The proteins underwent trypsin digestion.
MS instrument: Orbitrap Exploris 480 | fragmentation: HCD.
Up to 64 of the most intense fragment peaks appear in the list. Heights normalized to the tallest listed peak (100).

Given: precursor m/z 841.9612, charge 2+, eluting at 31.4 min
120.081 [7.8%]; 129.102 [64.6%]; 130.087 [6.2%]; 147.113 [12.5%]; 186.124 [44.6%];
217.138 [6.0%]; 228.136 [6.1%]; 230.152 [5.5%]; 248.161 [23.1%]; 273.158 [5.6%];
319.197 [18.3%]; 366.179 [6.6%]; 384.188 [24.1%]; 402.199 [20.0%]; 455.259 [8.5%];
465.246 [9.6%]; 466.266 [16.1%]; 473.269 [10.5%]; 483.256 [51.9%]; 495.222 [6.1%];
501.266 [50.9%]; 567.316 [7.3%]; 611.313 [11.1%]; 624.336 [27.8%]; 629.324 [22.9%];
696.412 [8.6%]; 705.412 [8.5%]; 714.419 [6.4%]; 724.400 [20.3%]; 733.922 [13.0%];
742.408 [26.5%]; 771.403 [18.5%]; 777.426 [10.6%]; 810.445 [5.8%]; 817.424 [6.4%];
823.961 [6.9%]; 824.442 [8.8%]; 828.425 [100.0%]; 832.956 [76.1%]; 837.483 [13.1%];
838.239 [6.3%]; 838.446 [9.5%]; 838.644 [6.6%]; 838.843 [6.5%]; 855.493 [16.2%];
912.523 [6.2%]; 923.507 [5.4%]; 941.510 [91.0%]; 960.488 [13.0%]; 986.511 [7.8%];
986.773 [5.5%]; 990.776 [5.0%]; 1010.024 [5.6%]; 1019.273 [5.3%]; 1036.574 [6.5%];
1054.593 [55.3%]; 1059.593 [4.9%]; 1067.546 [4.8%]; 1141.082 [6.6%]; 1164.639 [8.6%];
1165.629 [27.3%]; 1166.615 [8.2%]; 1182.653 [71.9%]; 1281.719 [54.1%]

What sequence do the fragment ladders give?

For the precursor at m/z 841.9612 in charge state 2+, the neutral mass is 1681.908 Da.

From a start of water plus a proton (19.018), the y ions read from the C-terminal end:
y1 147.113: +128.095 = K
y2 248.161: +101.048 = T
y3 319.197: +71.036 = A
y4 466.266: +147.069 = F
y5 567.316: +101.050 = T
y6 624.336: +57.020 = G
y7 771.403: +147.067 = F
y8 828.425: +57.022 = G
y9 941.510: +113.085 = L/I
y10 1054.593: +113.083 = L/I
y11 1182.653: +128.060 = Q
y12 1281.719: +99.066 = V
What remains between the final y ion and the whole peptide (MH+)? 401.20 = a stretch that the mass alone does not identify

b series, N-terminal residue first, counted from a proton (1.007):
b ion 402.199: +401.192 = a stretch that the mass alone does not identify
b ion 501.266: +99.067 = V
b ion 629.324: +128.058 = Q
b ion 742.408: +113.084 = L/I
b ion 855.493: +113.085 = L/I
b ion 912.523: +57.030 = G
b ion 1059.593: +147.070 = F

So far the sequence reads {401.192}VQLLGFGTFATK, with masses in place of the unread parts. L is written for L/I.

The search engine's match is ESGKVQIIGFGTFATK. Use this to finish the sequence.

The gap of 401.192 is ESGK, calculated 401.191.
The peptide's calculated mass is 1681.904 Da.

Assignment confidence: almost certain, 99%
Ion assignments: 120.081 [imm F] | 129.102 [y1-H2O] | 130.087 [y1-NH3] | 147.113 [y1] | 186.124 [internal GK] | 228.136 [internal VQ] | 230.152 [y2-H2O] | 248.161 [y2] | 273.158 [internal SGK] | 319.197 [y3] | 384.188 [b4-H2O] | 402.199 [b4] | 466.266 [y4] | 473.269 [a5] | 483.256 [b5-H2O] | 501.266 [b5] | 567.316 [y5] | 611.313 [b6-H2O] | 624.336 [y6] | 629.324 [b6] | 696.412 [y13-H2O^2] | 705.412 [y13^2] | 714.419 [a7] | 724.400 [b7-H2O] | 733.922 [y14^2] | 742.408 [b7] | 771.403 [y7] | 828.425 [y8] | 832.956 [p-H2O^2] | 837.483 [b8-H2O] | 855.493 [b8] | 912.523 [b9] | 923.507 [y9-H2O] | 941.510 [y9] | 1036.574 [y10-H2O] | 1054.593 [y10] | 1059.593 [b10] | 1164.639 [y11-H2O] | 1165.629 [y11-NH3] | 1182.653 [y11] | 1281.719 [y12]